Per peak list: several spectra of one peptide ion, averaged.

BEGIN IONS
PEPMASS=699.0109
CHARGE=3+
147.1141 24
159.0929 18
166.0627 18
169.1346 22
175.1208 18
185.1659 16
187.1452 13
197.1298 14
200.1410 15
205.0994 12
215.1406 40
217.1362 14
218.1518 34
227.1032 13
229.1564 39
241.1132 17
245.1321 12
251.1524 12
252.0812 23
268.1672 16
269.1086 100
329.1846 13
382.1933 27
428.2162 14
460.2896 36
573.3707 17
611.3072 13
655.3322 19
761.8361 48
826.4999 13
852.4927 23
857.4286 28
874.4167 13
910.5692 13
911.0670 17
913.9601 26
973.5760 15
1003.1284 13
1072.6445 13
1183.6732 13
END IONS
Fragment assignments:
ion	m/z
y1	147.1141
y2	218.1518
y4	460.2896
y5	573.3707
y11	1183.6732
y15++	857.4286
y16++	913.9601
y17+++	655.3322
b2	269.1086
b3	382.1933
b13++	761.8361
y2-H2O	200.1410
y3-H2O	329.1846
a2	241.1132
int(PV-CO)	169.1346
int(IT-CO)	187.1452
int(PV)	197.1298
int(IT)	215.1406
int(HI)	251.1524
int(PVA)	268.1672
int(PVAIDD)	611.3072
Candidates:
1) MHITYDLPVAIDDIIEAK with a potassium ion in place of a proton (+37.956 Da); the site is not settled	90%

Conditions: The analysed material came from Escherichia coli. Precursors were fragmented using HCD.